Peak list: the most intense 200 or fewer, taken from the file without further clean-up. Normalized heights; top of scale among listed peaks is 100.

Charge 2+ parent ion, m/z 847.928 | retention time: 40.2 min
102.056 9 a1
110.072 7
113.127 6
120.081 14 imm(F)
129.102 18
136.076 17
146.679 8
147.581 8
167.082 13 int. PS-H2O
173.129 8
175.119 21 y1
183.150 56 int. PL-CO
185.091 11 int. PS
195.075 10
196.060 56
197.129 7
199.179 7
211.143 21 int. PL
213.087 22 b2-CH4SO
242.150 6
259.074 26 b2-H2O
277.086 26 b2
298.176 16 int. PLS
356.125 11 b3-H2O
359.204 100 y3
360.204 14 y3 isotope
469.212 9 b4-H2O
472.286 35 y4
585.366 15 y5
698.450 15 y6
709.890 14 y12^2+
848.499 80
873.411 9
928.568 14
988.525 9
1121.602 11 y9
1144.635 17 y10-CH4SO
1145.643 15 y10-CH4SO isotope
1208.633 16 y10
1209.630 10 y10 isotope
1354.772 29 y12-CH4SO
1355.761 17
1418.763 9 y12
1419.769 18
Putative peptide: EM[Oxidation]PLSEFM[Oxidation]LLLPSR
Estimated confidence: near certain, 99%
Molecular formula: C75H123N17O23S2 | Calculated monoisotopic mass: 1693.8419 Da | Share of listed intensity explained: 64% | Bonds covered: 8 of 13 | Protein match: Ribosomal protein S19 (H312_00826, A0A059F488) | Location: 29-42 | Protein's organism: Anncaliia algerae | Precursor neutral mass: 1693.841 Da | Stretches of unproven order: E1-M2, P3-L4, E6-M8, P12-S13

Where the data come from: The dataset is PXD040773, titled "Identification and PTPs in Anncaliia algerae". Sample species: Anncaliia algerae. Conditions of this sample: material: purified polar tubes from germinated spores; extract: sequential extract: 2.5% SDS, then 2.5% SDS with 100 mM DTT. Proteolytic enzyme: trypsin. Instrument used: Q Exactive HF. Fragmentation used: HCD.